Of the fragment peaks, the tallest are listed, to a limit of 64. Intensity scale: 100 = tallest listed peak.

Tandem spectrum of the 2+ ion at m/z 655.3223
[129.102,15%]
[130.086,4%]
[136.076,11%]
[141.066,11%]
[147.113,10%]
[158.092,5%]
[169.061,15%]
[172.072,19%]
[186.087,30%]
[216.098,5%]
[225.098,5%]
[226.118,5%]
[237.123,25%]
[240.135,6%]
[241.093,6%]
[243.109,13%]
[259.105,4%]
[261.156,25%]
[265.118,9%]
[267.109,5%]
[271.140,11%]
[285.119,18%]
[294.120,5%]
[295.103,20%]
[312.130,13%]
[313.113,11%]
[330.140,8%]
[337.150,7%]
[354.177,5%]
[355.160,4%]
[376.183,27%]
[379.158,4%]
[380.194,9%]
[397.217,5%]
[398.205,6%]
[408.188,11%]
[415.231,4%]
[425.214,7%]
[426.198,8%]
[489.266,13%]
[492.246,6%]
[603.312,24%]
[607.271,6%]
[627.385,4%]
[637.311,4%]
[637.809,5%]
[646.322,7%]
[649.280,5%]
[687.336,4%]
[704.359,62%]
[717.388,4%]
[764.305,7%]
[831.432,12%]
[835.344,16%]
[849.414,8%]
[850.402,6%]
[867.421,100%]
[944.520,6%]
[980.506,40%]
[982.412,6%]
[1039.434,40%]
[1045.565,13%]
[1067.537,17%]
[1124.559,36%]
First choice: ANGSLYTNIDNK [very high]
PTMs: none; Formula: C55H88N16O21; Monoisotopic mass: 1308.6310 Da; Precursor mass error: -0.7 ppm; Intensity explained: 69%; Bonds covered: 10 of 11; Protein: Enoyl-CoA hydratase/isomerase (Celly_1210, F0RG72); Measured neutral mass: 1308.630 Da; Residues the ladder does not order: A1-N2
Annotated peaks: 867.421 y7, 704.359 y6, 980.506 y8, 1124.559 y10, 186.087 b2, 376.183 y3, 237.123 internal YT-CO, 261.156 y2, 603.312 y5, 172.072 internal NG, 1067.537 y9, 169.061 b2-NH3, 129.102 y1-H2O, 489.266 y4, 243.109 b3, 312.130 b4-H2O, 136.076 Y immonium, 313.113 b4-NH3, 147.113 y1, 265.118 internal YT, 849.414 y7-H2O, 426.198 b5-NH3, 330.140 b4, 425.214 b5-H2O, 646.322 precursor-H2O^2, 241.093 internal NGS-H2O, 492.246 internal LYTN, 850.402 y7-NH3, 216.098 internal TN, 158.092 a2, 225.098 b3-H2O, 687.336 y6-NH3, 259.105 internal NGS, 130.086 y1-NH3

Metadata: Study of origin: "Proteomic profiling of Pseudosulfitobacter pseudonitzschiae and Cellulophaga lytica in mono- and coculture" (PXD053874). Organisms in this study: Cellulophaga lytica and Pseudosulfitobacter pseudonitzschiae. Sample conditions: material: cells from agar colonies; medium: RMAR agar (1.2% agar). The proteins underwent trypsin digestion. Mass spectrometer Orbitrap Exploris 480, fragmentation HCD.